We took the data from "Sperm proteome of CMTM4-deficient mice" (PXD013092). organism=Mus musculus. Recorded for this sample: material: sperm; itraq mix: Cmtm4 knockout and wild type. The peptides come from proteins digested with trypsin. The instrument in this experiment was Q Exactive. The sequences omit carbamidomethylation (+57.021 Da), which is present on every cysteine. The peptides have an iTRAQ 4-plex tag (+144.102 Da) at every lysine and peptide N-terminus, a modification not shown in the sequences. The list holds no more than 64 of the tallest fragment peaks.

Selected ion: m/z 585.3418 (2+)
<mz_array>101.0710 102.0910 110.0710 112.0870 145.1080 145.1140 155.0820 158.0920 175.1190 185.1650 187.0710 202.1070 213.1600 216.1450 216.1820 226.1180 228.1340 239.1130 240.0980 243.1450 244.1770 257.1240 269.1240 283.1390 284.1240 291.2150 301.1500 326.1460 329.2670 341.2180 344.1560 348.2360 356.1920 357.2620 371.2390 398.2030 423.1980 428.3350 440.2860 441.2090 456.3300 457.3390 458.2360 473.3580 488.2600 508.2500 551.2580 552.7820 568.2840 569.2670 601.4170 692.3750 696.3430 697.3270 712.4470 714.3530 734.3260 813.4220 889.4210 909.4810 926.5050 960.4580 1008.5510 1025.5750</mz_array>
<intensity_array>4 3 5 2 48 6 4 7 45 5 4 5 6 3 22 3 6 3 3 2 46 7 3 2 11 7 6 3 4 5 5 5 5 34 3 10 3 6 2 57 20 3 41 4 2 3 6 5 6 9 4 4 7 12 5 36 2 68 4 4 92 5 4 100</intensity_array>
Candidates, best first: {"VIVQQPGER": "99%"}
Elemental formula: C48[13C]3H88N15[15N]O15 | Error: +0.4 ppm | Intensity explained: 75% | Backbone bonds with an ion: 5 of 8 | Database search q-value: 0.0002 | Measured neutral mass: 1168.669 Da
Assignments: 926.51 (y8), 813.42 (y7), 441.21 (y4-NH3), 145.11 (whole tag), 244.18 (b1), 175.12 (y1), 458.24 (y4), 714.35 (y6), 357.26 (b2), 216.18 (a1), 456.33 (b3), 697.33 (y6-NH3), 284.12 (internal-PGE), 569.27 (y5-NH3), 257.12 (internal-QQ), 158.09 (y1-NH3), 696.34 (y6-H2O), 213.16 (internal-IV), 228.13 (internal-VQ), 568.28 (y5-H2O), 428.34 (a3), 341.22 (internal-IVQ), 712.45 (b5), 344.16 (y3-NH3), 185.17 (internal-IV-CO), 356.19 (internal-VQQ), 187.07 (internal-GE), 909.48 (y8-NH3), 101.07 (imm. Q), 155.08 (internal-PG), 329.27 (a2), 226.12 (internal-QP), 112.09 (imm. R-NH3), 283.14 (internal-QPG)